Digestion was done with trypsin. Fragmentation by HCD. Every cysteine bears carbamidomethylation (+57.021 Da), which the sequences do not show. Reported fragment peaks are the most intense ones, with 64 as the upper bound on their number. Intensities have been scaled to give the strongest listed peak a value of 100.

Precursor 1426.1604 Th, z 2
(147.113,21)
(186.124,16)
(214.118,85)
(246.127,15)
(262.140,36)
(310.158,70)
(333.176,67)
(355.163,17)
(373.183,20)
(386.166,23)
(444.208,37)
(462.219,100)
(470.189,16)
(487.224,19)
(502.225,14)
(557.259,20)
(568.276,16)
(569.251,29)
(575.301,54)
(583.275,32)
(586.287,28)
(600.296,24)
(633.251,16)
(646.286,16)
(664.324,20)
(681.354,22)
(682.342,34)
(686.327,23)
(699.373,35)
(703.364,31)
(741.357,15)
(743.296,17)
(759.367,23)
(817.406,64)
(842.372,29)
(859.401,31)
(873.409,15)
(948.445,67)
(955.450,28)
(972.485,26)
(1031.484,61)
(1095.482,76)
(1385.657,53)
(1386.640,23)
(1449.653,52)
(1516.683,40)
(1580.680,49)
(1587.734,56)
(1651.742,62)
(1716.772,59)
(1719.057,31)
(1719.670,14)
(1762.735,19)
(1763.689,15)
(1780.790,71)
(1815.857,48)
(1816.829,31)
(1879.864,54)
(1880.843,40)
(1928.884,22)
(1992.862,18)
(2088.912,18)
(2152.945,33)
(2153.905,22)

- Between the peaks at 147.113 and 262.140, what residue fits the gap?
  Here the gap is 115.027, a match for aspartate (D) with its residue mass of 115.027.

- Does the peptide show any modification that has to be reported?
  Yes, it is modified: biotinylation on K14 and oxidation on M15.

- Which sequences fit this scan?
  VNVGDTLCIVEAMK(+226.08)M(+15.99)MNQIEADK
Confidence: probable, 90%
Competing matches: n/a

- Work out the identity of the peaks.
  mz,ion
147.113,y1
186.124,a2
214.118,b2
262.140,y2
333.176,y3
386.166,int(NVGD)
444.208,y4-H2O
462.219,y4
557.259,int(AMK(+226.08))
568.276,b6-H2O
569.251,b6-NH3
575.301,y5
586.287,b6
681.354,b7-H2O
682.342,b7-NH3
686.327,y6-NH3
699.373,b7
703.364,y6
817.406,y7
842.372,b8-NH3
859.401,b8
948.445,y8
955.450,b9-NH3
972.485,b9
1031.484,y9-CH4SO
1095.482,y9
1385.657,b13-NH3
1449.653,y10
1580.680,y11
1587.734,y12-CH4SO
1651.742,y12
1716.772,y13-CH4SO
1762.735,y13-H2O
1780.790,y13
1879.864,y14
2152.945,y16

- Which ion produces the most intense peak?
  m/z 462.219, ion y4, the last 4 residues (EADK), charge 1+.

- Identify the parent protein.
  Biotin carboxyl carrier protein of acetyl-CoA carboxylase (accB, P0ABE0), residues 109 to 131.